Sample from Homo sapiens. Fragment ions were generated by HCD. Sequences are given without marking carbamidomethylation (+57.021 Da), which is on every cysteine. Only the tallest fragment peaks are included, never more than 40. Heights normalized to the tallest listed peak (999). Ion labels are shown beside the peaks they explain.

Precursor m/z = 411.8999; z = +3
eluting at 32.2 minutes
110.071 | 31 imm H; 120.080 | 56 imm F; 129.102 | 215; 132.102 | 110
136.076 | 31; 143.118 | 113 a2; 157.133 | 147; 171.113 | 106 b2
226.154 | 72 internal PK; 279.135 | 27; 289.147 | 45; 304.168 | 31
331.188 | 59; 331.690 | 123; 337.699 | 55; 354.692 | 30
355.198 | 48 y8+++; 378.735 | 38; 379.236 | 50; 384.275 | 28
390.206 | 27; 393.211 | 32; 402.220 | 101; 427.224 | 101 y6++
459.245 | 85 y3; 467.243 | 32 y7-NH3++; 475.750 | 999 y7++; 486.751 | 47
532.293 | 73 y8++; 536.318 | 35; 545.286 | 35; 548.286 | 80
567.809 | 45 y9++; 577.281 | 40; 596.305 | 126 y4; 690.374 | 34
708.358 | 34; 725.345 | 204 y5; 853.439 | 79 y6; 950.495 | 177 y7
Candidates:
  VAIPKEHHRF: 99%
Modifications: none
Chemical formula: C57H88N18O13
Calculated mass: 1232.6778 Da
Matched intensity: 62%
Bonds covered: 7 of 9
Organism: Homo sapiens
Neutral mass: 1232.678 Da
Order taken from the database: H8-F10